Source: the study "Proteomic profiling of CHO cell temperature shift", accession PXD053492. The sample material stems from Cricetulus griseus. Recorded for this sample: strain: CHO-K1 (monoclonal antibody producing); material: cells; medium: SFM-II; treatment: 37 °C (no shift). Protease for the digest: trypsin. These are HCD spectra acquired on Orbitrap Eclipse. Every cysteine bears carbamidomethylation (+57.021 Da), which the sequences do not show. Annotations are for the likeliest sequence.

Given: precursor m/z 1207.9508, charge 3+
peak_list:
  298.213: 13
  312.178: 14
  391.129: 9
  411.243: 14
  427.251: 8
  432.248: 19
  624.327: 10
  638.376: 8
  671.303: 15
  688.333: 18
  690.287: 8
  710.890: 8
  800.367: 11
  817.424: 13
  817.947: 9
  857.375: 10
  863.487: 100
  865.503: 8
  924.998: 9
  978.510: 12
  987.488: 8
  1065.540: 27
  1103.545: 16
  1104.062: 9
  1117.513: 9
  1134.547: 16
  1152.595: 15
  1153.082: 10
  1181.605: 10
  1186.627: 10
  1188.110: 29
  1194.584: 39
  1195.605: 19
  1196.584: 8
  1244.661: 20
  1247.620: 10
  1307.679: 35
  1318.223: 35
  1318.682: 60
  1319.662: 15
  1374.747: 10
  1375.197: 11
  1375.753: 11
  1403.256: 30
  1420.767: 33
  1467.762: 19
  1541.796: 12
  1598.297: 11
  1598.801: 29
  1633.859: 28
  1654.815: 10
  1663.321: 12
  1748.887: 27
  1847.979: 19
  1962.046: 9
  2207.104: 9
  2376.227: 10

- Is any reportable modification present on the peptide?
  Reportable modification: yes; oxidation on M6.

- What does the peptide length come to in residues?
  Length: 33 residues.

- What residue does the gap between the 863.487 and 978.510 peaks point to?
  They sit 115.023 apart, and that matches aspartate (D) (residue mass 115.027).

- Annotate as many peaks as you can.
  y2 +HR: 312.178
y3 +V: 411.243
y5 +QV: 638.376
y7 +PQ: 863.487
y7++: 432.248
y8 +D: 978.510
y9 +S: 1065.540
y10 +E: 1194.584
y11 +L: 1307.679
y12 +I: 1420.767
y12++: 710.890
y15 +GGV: 1633.859
y15++: 817.424
y16 +D: 1748.887
y17 +V: 1847.979
y21++: 1152.595
y22++ +A: 1188.110
y23++ +L: 1244.661
y25++ +LF: 1374.747
y26++ +G: 1403.256
y27++ +E: 1467.762
y29++ +NM[+15.9949]: 1598.297
b3 +ALL: 298.213
b4 +E: 427.251
b6 +NM[+15.9949]: 688.333
b9 +EGL: 987.488
b10 +F: 1134.547
b11 +L: 1247.620
b12 +A: 1318.682
b6-NH3: 671.303
b8-NH3: 857.375
b10-NH3: 1117.513
parent-CH4SO+++: 1186.627
int(ENM[+15.9949]): 391.129
y29++ M+1: 1598.801

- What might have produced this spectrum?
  {"ALLENM[+15.9949]EGLFLAVDEIVDGGVILESDPQQVVHR": 0.99}

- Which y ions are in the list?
  y2, y3, y5, y7, y8, y9, y10, y11, y12, y15, y16, y17, y21, y22, y23, y25, y26, y27 and y29.

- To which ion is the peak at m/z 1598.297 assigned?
  The peak at m/z 1598.297 is assigned to y29++, which represents the last 29 residues (NMEGLFLAVDEIVDGGVILESDPQQVVHR), charge 2+.

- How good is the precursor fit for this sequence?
  With a calculated m/z of 1207.9538, the error comes to -2.5 ppm.

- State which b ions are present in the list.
  b3, b4, b6, b9, b10, b11 and b12.